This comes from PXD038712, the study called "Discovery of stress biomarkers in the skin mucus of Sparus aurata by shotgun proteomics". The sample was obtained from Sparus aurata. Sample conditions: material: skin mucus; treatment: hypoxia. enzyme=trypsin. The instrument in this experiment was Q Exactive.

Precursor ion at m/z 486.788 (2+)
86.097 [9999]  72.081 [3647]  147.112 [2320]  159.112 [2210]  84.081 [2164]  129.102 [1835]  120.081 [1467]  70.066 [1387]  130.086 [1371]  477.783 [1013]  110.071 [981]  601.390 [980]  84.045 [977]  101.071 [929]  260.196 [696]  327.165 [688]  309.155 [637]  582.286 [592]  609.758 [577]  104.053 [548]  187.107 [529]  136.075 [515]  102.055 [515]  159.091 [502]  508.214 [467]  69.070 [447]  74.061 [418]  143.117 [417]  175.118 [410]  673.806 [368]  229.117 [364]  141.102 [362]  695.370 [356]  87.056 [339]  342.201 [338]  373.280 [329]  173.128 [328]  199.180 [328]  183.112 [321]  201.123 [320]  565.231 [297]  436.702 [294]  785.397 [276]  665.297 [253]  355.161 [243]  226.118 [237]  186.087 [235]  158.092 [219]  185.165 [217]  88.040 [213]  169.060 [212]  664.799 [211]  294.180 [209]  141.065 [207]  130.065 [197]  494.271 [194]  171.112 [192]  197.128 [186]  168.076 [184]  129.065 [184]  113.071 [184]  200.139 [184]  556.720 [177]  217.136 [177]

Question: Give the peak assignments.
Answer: 147.112 = y1 | 260.196 = y2 | 373.280 = y3 | 601.390 = y5 | 186.087 = b2 | 129.102 = y1-H2O | 130.086 = y1-NH3 | 168.076 = b2-H2O | 169.060 = b2-NH3 | 355.161 = b4-NH3 | 582.286 = b6-H2O | 695.370 = b7-H2O | 101.071 = a1 | 158.092 = a2 | 477.783 = p-H2O^2 | 159.112 = internal-SV-CO | 187.107 = internal-SV | 201.123 = internal-LD-CO | 229.117 = internal-LD | 342.201 = internal-LDL | 72.081 = immonium V | 84.045 = immonium Q-NH3 | 84.081 = immonium K-NH3 | 86.097 = immonium L/I | 88.040 = immonium D

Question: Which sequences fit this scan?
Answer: QGSVLDLLK
Conf.: 99%
Alternatives: n/a